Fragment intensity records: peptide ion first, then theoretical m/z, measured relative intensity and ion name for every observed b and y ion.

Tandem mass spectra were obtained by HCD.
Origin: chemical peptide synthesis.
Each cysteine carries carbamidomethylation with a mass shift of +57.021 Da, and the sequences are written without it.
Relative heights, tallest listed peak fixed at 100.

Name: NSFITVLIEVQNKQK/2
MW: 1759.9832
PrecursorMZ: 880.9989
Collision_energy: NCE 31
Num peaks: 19
147.113 11 y1
202.082 19 b2
275.171 7 y2
349.151 83 b3
462.235 11 b4
517.309 8 y4
563.282 21 b5
650.385 20 y11 2+
662.351 8 b6
706.927 11 y12 2+
744.436 24 y6
780.461 18 y13 2+
823.977 7 y14 2+
873.479 47 y7
986.563 73 y8
1099.647 98 y9
1198.715 31 y10
1299.763 100 y11
1412.847 27 y12

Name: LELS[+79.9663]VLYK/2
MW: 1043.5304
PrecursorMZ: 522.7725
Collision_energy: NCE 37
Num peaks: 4
147.113 91 y1
243.134 55 b2
310.176 100 y2
423.260 43 y3

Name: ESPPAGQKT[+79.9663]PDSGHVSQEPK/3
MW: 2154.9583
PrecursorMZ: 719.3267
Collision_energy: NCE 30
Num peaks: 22
147.113 14 y1
217.082 17 b2
244.166 100 y2
373.208 7 y3
412.717 17 y7 2+
441.227 7 y8 2+
484.743 55 y9 2+
542.257 7 y10 2+
588.299 31 y5
590.783 79 y11 2+
687.367 38 y6
745.338 7 y13 2+
784.841 10 b15 2+
795.400 7 b8
824.426 10 y7
837.878 21 y15 2+
881.448 10 y8
921.923 83 y17 2+
956.907 10 b18 2+
968.480 17 y9
970.449 24 y18 2+
1180.559 24 y11

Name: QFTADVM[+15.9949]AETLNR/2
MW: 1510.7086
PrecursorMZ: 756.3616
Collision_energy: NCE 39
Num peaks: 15
175.119 100 y1
276.134 39 b2
289.162 31 y2
377.182 19 b3
402.246 27 y3
448.219 2 b4
503.294 84 y4
563.246 3 b5
632.336 40 y5
703.373 90 y6
850.409 29 y7
949.477 13 y8
1064.504 13 y9
1135.541 8 y10
1236.589 11 y11

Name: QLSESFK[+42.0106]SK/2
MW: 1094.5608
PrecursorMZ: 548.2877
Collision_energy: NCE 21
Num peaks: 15
147.113 8 y1
234.145 27 y2
242.150 38 b2
329.182 4 b3
384.200 3 y6 2+
404.250 26 y3
427.716 41 y7 2+
458.225 1 b4
484.258 3 y8 2+
551.319 33 y4
638.351 77 y5
692.325 3 b6
767.393 24 y6
854.425 100 y7
967.509 7 y8

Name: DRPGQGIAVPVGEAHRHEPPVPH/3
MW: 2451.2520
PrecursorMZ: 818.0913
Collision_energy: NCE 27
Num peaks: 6
156.077 13 y1
253.130 100 y2
546.303 40 y5
812.405 27 y7
953.985 47 b18 2+
1100.572 93 b21 2+

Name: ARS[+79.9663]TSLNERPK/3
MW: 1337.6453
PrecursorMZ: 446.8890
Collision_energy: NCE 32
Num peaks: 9
147.113 9 y1
244.166 15 y2
322.180 5 y5 2+
400.267 12 y3
529.309 36 y4
548.251 7 b9 2+
583.224 24 b5
643.352 100 y5
756.436 9 y6

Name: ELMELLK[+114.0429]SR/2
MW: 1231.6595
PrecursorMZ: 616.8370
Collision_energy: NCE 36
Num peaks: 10
175.119 22 y1
243.134 49 b2
262.151 23 y2
374.174 19 b3
503.217 6 b4
504.289 50 y3
617.373 100 y4
730.457 82 y5
859.500 96 y6
990.540 90 y7

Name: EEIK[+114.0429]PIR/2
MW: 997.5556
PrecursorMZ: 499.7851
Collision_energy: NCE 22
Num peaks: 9
175.119 14 y1
259.092 21 b2
314.200 15 y4 2+
370.742 34 y5 2+
372.177 7 b3
385.256 100 y3
614.314 9 b4
627.394 30 y4
740.478 20 y5

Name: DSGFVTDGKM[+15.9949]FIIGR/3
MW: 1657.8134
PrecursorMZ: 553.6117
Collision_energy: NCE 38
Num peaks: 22
175.119 54 y1
203.066 44 b2
232.140 66 y2
260.088 34 b3
345.224 95 y3
407.156 18 b4
440.757 14 y7 2+
458.309 60 y4
469.268 39 y8 2+
506.225 2 b5
526.781 27 y9 2+
577.305 56 y10 2+
605.377 100 y5
626.840 19 y11 2+
700.374 4 y12 2+
728.884 5 y13 2+
752.412 46 y6
880.507 4 y7
937.529 15 y8
1052.556 12 y9
1153.603 14 y10
1252.672 1 y11